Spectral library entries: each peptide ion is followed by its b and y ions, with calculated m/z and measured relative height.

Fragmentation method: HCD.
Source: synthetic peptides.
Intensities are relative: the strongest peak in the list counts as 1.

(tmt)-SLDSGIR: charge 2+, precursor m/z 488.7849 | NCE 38
x 432.257 relInt 1.00 label y4
x 175.119 relInt 0.67 label y1
x 545.313 relInt 0.66 label b3
x 689.367 relInt 0.56 label b5
x 802.451 relInt 0.11 label b6
x 317.202 relInt 0.10 label b1
x 632.345 relInt 0.09 label b4
x 430.286 relInt 0.07 label b2
x 547.283 relInt 0.05 label y5
x 660.367 relInt 0.05 label y6
x 288.203 relInt 0.04 label y2

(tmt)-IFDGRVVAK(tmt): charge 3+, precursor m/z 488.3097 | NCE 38
x 429.790 relInt 1.00 label y6(2+)
x 605.350 relInt 0.46 label b3
x 447.313 relInt 0.30 label y2
x 376.276 relInt 0.22 label y1
x 546.381 relInt 0.20 label y3
x 343.254 relInt 0.14 label b1
x 409.740 relInt 0.14 label b5(2+)
x 490.323 relInt 0.08 label b2
x 560.837 relInt 0.08 label y8(2+)
x 645.450 relInt 0.08 label y4
x 487.303 relInt 0.04 label y7(2+)
x 662.371 relInt 0.04 label b4
x 401.279 relInt 0.02 label y5(2+)
x 459.274 relInt 0.02 label b6(2+)
x 508.808 relInt 0.02 label b7(2+)
x 544.327 relInt 0.02 label b8(2+)

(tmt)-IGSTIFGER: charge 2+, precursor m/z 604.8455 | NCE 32
x 866.437 relInt 1.00 label y8
x 175.119 relInt 0.94 label y1
x 701.440 relInt 0.71 label b5
x 1034.572 relInt 0.60 label b8
x 343.254 relInt 0.50 label b1
x 588.355 relInt 0.48 label b4
x 848.508 relInt 0.40 label b6
x 905.529 relInt 0.27 label b7
x 400.276 relInt 0.12 label b2
x 508.251 relInt 0.11 label y4
x 809.415 relInt 0.11 label y7
x 487.308 relInt 0.10 label b3
x 722.383 relInt 0.09 label y6
x 361.183 relInt 0.07 label y3
x 621.336 relInt 0.07 label y5
x 304.162 relInt 0.02 label y2

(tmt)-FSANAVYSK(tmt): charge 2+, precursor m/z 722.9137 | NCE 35
x 720.388 relInt 1.00 label b5
x 626.371 relInt 0.99 label y3
x 377.239 relInt 0.69 label b1
x 463.308 relInt 0.67 label y2
x 649.351 relInt 0.67 label b4
x 819.456 relInt 0.67 label b6
x 464.271 relInt 0.49 label b2
x 376.276 relInt 0.48 label y1
x 725.440 relInt 0.44 label y4
x 535.308 relInt 0.34 label b3
x 982.520 relInt 0.26 label b7
x 796.477 relInt 0.24 label y5
x 1068.589 relInt 0.24 label y8
x 910.520 relInt 0.23 label y6
x 981.557 relInt 0.13 label y7

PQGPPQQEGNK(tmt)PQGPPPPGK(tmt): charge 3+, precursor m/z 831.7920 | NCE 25
x 695.867 relInt 1.00 label b11(2+)
x 1134.629 relInt 0.91 label y18(2+)
x 1103.641 relInt 0.78 label y9
x 816.485 relInt 0.70 label y12(2+)
x 836.934 relInt 0.57 label b14(2+)
x 1057.592 relInt 0.54 label y16(2+)
x 411.258 relInt 0.50 label y6(2+)
x 724.456 relInt 0.50 label y5
x 552.324 relInt 0.46 label y9(2+)
x 821.508 relInt 0.43 label y6
x 627.403 relInt 0.41 label y4
x 226.119 relInt 0.39 label b2
x 881.007 relInt 0.39 label y13(2+)
x 878.530 relInt 0.37 label y7
x 730.953 relInt 0.35 label y10(2+)
x 808.423 relInt 0.35 label b13(2+)
x 1106.118 relInt 0.35 label y17(2+)
x 885.460 relInt 0.33 label b15(2+)
x 945.036 relInt 0.30 label y14(2+)
x 1390.728 relInt 0.17 label b11
x 283.140 relInt 0.15 label b3
x 862.405 relInt 0.15 label b8
x 380.193 relInt 0.13 label b4
x 530.350 relInt 0.13 label y3
x 787.975 relInt 0.13 label y11(2+)
x 605.304 relInt 0.09 label b6
x 733.363 relInt 0.09 label b7
x 933.987 relInt 0.09 label b16(2+)
x 376.276 relInt 0.07 label y1

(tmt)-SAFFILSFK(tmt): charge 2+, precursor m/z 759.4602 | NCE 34
x 682.376 relInt 1.00 label b4
x 723.460 relInt 1.00 label y4
x 610.376 relInt 0.96 label y3
x 795.460 relInt 0.92 label b5
x 535.308 relInt 0.77 label b3
x 376.276 relInt 0.69 label y1
x 388.239 relInt 0.63 label b2
x 908.544 relInt 0.57 label b6
x 836.544 relInt 0.53 label y5
x 317.202 relInt 0.49 label b1
x 523.344 relInt 0.46 label y2
x 983.613 relInt 0.45 label y6
x 1130.681 relInt 0.29 label y7
x 995.576 relInt 0.25 label b7
x 1201.718 relInt 0.15 label y8
x 1142.645 relInt 0.04 label b8

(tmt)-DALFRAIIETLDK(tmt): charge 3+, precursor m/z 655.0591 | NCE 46
x 376.276 relInt 1.00 label y1
x 529.318 relInt 0.50 label b3
x 345.197 relInt 0.33 label b1
x 416.234 relInt 0.31 label b2
x 491.303 relInt 0.26 label y2
x 705.434 relInt 0.23 label y4
x 676.387 relInt 0.18 label b4
x 416.748 relInt 0.17 label b5(2+)
x 794.451 relInt 0.15 label b12(2+)
x 604.387 relInt 0.13 label y3
x 947.561 relInt 0.12 label y6
x 629.871 relInt 0.11 label b9(2+)
x 809.990 relInt 0.10 label y12(2+)
x 452.266 relInt 0.09 label b6(2+)
x 834.477 relInt 0.09 label y5
x 565.350 relInt 0.08 label b8(2+)